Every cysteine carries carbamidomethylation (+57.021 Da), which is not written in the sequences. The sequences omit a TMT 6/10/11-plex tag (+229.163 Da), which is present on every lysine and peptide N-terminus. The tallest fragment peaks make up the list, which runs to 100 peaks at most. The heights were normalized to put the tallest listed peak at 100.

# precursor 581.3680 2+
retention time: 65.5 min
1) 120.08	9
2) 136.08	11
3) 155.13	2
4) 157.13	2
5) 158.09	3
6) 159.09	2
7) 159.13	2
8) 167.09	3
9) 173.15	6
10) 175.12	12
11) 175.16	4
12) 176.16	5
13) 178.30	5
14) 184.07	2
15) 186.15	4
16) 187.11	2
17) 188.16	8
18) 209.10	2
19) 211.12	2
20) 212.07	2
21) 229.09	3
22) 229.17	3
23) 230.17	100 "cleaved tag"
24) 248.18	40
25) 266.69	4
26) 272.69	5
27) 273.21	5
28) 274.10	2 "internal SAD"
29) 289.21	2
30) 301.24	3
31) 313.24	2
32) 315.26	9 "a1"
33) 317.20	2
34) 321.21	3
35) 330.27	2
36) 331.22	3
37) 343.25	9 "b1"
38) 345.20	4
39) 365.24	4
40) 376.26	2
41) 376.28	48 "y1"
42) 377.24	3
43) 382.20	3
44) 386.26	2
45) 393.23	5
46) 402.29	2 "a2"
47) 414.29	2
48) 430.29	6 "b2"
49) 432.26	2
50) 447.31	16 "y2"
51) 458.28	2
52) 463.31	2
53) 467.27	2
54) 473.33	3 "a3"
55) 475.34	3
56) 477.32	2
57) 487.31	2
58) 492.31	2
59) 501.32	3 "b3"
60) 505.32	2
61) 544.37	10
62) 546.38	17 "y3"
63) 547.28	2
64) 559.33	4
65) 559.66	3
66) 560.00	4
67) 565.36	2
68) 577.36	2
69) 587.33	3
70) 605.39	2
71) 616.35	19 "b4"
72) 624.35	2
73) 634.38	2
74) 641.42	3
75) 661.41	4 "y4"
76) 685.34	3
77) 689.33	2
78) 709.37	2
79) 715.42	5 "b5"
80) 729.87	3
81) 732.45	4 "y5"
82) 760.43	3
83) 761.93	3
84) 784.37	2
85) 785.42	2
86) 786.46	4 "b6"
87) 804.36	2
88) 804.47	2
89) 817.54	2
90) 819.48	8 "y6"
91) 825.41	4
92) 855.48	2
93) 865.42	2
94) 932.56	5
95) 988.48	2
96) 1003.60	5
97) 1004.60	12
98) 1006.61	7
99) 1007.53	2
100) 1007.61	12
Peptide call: LSADVAK
P(correct): 0.99
PTMs: only the fixed ones | Elemental formula: C46[13C]8H94N10[15N]2O15 | Calculated monoisotopic mass: 1160.7171 Da | Intensity explained: 44% | Protein match: Dystonin (Dst, Q91ZU6) | Precursor neutral mass: 1160.721 Da | Order taken from the database: none

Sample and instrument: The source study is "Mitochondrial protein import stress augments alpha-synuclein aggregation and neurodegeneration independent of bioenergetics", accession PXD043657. Species sampled: Mus musculus. Conditions of this sample: material: spinal cord, Triton X-100 insoluble fraction; extract: 0.5% Triton X-100 insoluble fraction. The sample was digested using trypsin. Acquired on Orbitrap Fusion Lumos.